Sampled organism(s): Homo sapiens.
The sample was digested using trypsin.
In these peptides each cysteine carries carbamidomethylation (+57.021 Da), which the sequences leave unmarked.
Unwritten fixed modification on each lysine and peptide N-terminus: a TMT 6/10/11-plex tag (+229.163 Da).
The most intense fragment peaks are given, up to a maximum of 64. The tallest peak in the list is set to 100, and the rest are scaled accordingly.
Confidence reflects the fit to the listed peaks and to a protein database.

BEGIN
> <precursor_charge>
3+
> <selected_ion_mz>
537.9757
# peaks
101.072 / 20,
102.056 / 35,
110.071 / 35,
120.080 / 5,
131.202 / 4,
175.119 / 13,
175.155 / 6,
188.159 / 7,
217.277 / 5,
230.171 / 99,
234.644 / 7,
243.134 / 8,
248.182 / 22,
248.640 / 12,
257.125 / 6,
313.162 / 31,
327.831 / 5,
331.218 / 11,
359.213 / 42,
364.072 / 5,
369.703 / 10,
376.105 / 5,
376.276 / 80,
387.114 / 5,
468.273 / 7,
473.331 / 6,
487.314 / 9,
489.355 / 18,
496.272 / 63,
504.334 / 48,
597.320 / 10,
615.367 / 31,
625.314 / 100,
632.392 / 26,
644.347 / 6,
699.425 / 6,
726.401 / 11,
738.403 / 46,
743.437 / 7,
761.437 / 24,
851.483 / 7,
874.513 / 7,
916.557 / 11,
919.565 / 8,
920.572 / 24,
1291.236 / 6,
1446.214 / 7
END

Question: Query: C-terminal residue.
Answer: K (lysine).

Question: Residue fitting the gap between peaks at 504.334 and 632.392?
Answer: The separation is 128.058, consistent with glutamine (Q) at residue mass 128.059.

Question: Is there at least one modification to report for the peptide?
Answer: The answer is no.

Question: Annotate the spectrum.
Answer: 376.28 is y1, 504.33 is y2, 632.39 is y3, 761.44 is y4, 874.51 is y5, 359.21 is b1, 496.27 is b2, 248.64 is b2^2, 625.31 is b3, 313.16 is b3^2, 738.40 is b4, 369.70 is b4^2, 851.48 is b5, 615.37 is y3-17, 331.22 is a1, 468.27 is a2, 597.32 is a3, 243.13 is EL internal, 257.13 is QQ internal, 101.07 is imm. Q, 102.06 is imm. E, 110.07 is imm. H, 230.17 is whole tag

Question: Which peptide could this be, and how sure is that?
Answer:
- EHELLEQQK, probability 0.99

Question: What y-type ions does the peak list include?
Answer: y1, y2, y3, y4 and y5.